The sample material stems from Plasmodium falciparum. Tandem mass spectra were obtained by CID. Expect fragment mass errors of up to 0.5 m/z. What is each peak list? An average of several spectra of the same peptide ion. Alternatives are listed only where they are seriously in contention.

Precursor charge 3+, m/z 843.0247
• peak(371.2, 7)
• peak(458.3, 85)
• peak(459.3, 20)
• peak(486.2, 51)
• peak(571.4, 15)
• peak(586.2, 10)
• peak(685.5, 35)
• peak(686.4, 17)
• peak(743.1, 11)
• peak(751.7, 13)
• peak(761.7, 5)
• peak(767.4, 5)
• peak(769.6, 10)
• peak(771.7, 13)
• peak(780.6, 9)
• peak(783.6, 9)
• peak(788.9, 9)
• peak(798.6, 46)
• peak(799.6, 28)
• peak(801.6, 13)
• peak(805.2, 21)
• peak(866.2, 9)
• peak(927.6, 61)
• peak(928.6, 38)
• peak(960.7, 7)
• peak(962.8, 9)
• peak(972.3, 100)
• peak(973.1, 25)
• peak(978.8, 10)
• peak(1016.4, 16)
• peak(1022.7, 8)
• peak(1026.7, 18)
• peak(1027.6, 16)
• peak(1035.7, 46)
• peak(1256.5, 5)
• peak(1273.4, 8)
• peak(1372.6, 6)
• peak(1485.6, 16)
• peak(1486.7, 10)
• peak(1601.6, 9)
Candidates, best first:
  C(pyrocam)LNDVNDS(ph)EYNNVEINIPWR - more likely than not, 75%
  C(pyrocam)LNDVNDSEY(ph)NNVEINIPWR - less likely, 25%
Peak identities, assuming the first: 458.3 -> y_3; 571.4 -> y_4; 685.5 -> y_5; 798.6 -> y_6; 927.6 -> y_7; 1026.7 -> y_8; 972.3 -> y_15^2; 371.2 -> b_3; 486.2 -> b_4; 1273.4 -> b_10; 978.8 -> b_16^2; 1035.7 -> b_17^2; 780.6 -> y_6-18; 866.2 -> y_14-98^2; 1256.5 -> b_10-17; 751.7 -> b_12^2 or b_13-98^2; 459.3 -> y_3 iso1; 686.4 -> y_5 iso1; 799.6 -> y_6 iso1; 928.6 -> y_7 iso1